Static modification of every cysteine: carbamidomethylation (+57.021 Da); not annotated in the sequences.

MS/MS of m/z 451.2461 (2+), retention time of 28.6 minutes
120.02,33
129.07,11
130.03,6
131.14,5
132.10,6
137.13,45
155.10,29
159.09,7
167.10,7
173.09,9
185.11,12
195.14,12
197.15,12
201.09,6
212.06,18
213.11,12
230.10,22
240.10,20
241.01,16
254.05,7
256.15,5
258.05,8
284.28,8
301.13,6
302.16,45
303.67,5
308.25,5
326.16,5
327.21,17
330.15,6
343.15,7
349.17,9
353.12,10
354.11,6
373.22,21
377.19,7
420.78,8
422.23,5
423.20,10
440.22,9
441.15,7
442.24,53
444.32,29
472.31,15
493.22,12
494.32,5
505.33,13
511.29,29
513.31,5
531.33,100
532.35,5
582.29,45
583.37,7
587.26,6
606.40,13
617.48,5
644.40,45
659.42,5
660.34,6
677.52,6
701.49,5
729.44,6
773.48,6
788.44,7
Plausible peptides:
* QEISAAFK(+8.01) - confident
Modifications: a heavy SILAC label on K8; Precursor error: -2.2 ppm; Bonds covered: 7 of 7; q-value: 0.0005; From protein: Annexin A5 (ANXA5, P08758); Residues: 51-58; Protein's organism: Homo sapiens
Annotated peaks:
- 531.33: y5
- 442.24: precursor-H2O++
- 302.16: y2
- 582.29: b6-H2O
- 137.13: y1-H2O
- 644.40: y6
- 120.02: immonium F
- 155.10: y1
- 444.32: y4
- 511.29: b5-H2O
- 230.10: a2
- 373.22: y3
- 240.10: b2-H2O
- 353.12: b3-H2O
- 440.22: b4-H2O
- 284.28: y2-H2O
- 258.05: b2
- 343.15: a3
- 729.44: b7-H2O
- 773.48: y7
- 513.31: y5-H2O
- 532.35: y5 M+1

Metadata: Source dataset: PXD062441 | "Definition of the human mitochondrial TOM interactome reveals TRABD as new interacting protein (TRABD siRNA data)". Source organism: Homo sapiens. Enzymatic digestion was performed using trypsin. Spectra from Orbitrap Ascend, fragmentation method HCD. Fragment m/z values are accurate only to about 0.5.